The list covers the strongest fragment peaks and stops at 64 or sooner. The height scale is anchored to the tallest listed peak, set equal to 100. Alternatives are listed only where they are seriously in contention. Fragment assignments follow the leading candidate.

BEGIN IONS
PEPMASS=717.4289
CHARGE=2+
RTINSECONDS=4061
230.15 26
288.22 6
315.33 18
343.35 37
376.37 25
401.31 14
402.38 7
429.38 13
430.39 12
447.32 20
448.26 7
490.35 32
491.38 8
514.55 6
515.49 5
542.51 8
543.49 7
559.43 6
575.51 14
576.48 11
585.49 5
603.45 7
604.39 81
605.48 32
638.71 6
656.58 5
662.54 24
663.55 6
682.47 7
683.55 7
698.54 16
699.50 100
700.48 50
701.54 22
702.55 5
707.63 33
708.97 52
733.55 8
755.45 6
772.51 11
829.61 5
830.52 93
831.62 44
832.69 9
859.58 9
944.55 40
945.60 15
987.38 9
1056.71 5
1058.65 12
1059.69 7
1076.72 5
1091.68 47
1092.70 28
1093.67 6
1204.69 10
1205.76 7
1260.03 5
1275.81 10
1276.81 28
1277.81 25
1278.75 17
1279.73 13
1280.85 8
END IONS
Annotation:
* 315.33 = a1
* 343.35 = b1
* 376.37 = y1
* 429.38 = y2-H2O
* 447.32 = y2
* 448.26 = y2 iso1
* 490.35 = b2
* 491.38 = b2 iso1
* 575.51 = y3
* 604.39 = b3
* 605.48 = b3 iso1
* 662.54 = y4
* 663.55 = y4 iso1
* 683.55 = b4-H2O
* 733.55 = y5
* 755.45 = b5-NH3
* 772.51 = b5
* 830.52 = y6
* 831.62 = y6 iso1
* 859.58 = b6
* 944.55 = y7
* 945.60 = y7 iso1
* 1058.65 = b8
* 1059.69 = b8 iso1
* 1091.68 = y8
* 1092.70 = y8 iso1
Assignment: [+229.1629]-IFNPASQAK[+229.1629] - near certain, 99%
Elemental formula: C60[13C]8H110N14[15N]2O17
Precursor error: -0.8 ppm
Bonds covered: 8 of 8
Measured neutral mass: 1432.843 Da

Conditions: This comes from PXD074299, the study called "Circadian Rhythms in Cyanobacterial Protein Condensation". The analysed material came from Synechococcus elongatus PCC 7942 = FACHB-805. The sample: strain: PCC 7942; time: dusk; extract: soluble supernatant fraction. Proteins were subjected to digestion with trypsin. Acquisition: CID on Orbitrap Fusion Lumos. The fragment scans are low resolution (about ±0.5 m/z).